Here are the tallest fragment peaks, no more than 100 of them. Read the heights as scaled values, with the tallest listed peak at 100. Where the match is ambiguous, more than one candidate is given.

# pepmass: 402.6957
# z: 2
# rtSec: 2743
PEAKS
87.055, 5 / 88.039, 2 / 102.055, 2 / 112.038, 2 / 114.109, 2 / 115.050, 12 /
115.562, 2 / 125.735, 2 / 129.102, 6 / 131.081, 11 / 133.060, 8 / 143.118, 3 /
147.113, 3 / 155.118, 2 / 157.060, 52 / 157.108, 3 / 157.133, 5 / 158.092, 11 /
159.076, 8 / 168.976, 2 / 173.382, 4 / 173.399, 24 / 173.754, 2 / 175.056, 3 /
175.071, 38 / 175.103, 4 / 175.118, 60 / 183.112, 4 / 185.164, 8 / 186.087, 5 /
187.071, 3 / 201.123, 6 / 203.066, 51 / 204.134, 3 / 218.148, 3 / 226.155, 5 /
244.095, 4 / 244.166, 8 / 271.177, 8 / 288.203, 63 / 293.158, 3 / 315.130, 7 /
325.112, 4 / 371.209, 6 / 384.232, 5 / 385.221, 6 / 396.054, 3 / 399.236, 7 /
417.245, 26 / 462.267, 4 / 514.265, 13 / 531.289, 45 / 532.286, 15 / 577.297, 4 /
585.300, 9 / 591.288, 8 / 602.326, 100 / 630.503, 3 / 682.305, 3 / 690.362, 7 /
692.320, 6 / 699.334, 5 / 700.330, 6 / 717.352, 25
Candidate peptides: {"SDANELR": "99%"}
Modified residues: none; Intensity explained: 66%; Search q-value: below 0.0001; Protein match: Uncharacterized protein (FEAC_03250, A0A0D8FXF9); Location: 2-8; Species: Ferrimicrobium acidiphilum; Neutral mass: 803.377 Da; Stretches of unproven order: none
Assigned peaks:
175.118 y_1
288.203 y_2
417.245 y_3
531.289 y_4
602.326 y_5
717.352 y_6
203.066 b_2
157.108 y_1-H2O
158.092 y_1-NH3
271.177 y_2-NH3
399.236 y_3-H2O
514.265 y_4-NH3
585.300 y_5-NH3
699.334 y_6-H2O
700.330 y_6-NH3
175.071 a_2
159.076 int DA-CO
186.087 int AN
187.071 int DA
244.095 int NE
315.130 int ANE
87.055 imm. N
88.039 imm. D
102.055 imm. E

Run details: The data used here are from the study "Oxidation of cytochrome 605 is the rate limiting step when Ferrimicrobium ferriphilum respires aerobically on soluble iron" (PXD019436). Organism(s): Ferrimicrobium acidiphilum DSM 19497. Experimental condition: run type: fraction series; strain: DSM 19497; material: cells; fraction: basic reverse phase fraction 01. The peptides come from proteins digested with trypsin. Instrument: Orbitrap Fusion, HCD.